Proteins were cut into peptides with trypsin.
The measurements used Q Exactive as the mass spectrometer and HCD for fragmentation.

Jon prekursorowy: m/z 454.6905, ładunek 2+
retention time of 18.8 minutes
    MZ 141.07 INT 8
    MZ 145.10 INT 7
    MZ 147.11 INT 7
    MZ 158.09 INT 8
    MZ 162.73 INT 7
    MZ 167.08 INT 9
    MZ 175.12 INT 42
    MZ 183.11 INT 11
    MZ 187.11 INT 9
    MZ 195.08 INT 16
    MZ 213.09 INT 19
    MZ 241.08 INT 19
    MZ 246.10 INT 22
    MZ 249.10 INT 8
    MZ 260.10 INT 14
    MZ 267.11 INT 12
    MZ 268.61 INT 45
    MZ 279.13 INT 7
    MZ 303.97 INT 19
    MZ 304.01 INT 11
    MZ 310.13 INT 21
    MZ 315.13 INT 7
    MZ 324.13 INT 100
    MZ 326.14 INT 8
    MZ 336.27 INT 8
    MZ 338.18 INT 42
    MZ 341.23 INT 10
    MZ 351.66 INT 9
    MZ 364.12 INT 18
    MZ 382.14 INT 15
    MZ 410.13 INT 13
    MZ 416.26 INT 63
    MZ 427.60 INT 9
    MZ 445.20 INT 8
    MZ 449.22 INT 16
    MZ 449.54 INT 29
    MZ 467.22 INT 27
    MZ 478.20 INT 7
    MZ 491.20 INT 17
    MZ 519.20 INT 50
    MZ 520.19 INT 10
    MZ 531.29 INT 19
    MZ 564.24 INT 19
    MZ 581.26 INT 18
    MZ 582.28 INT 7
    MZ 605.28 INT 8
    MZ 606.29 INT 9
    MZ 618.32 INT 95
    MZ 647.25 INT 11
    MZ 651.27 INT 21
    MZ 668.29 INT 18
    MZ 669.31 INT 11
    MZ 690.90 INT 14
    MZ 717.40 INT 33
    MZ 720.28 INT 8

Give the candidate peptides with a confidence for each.
[Gln->pyro-Glu]-QESNEYR
Est. probability: 0.99

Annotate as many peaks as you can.
158.09 (y1-NH3); 175.12 (y1); 213.09 (a2); 241.08 (b2); 326.14 (y5-NH3^2); 338.18 (y2); 467.22 (y3); 564.24 (y4-NH3); 581.26 (y4); 651.27 (y5-NH3); 668.29 (y5)

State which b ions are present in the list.
b2.

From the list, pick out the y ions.
y1, y2, y3, y4 and y5.